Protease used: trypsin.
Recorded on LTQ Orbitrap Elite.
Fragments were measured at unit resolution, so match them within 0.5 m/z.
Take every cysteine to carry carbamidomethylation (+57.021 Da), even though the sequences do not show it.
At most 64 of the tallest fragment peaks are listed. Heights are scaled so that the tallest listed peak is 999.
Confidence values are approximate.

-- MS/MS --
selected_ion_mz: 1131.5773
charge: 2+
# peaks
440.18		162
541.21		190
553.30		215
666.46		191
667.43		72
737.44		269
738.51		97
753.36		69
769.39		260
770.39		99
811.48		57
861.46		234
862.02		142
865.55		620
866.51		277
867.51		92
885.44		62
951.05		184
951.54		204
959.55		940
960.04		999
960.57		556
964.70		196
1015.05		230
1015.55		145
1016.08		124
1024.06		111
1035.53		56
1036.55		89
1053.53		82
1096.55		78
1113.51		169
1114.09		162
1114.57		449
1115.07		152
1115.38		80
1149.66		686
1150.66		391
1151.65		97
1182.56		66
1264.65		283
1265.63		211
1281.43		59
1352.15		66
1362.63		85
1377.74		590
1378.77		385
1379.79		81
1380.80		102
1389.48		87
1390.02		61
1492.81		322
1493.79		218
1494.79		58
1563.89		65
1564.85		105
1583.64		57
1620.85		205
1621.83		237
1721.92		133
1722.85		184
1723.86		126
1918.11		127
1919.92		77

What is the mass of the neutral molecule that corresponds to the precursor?
Neutral mass = 2 × (m/z − 1.00728) = 2261.140 Da.

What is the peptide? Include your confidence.
NTEPVTGADLDNAVQALLQHR, very high, 99%

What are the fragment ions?
y_18++ 959.55
y_10 1149.66
y_7 865.55
y_12 1377.74
y_10 isotope 1150.66
y_12 isotope 1378.77
y_13 1492.81
y_11 1264.65
y_7 isotope 866.51
y_6 737.44
y_15 isotope 1621.83
y_16++ 861.46
y_19-H2O++ 1015.05
y_13 isotope 1493.79
y_4 553.30
y_11 isotope 1265.63
y_15 1620.85
y_8 964.70
y_5 666.46
b_5 541.21
b_11 1113.51
y_3 440.18
y_16 1721.92
y_18 1918.11
y_19++ 1024.06
b_8 770.39
y_6 isotope 738.51
b_11-NH3 1096.55
y_5 isotope 667.43
b_8-NH3 753.36
y_14 1563.89
b_9 885.44
b_13-NH3 1281.43
y_9 1035.53

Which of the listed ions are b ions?
b5, b8, b9 and b11.

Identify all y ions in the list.
y3, y4, y5, y6, y7, y8, y9, y10, y11, y12, y13, y14, y15, y16, y18 and y19.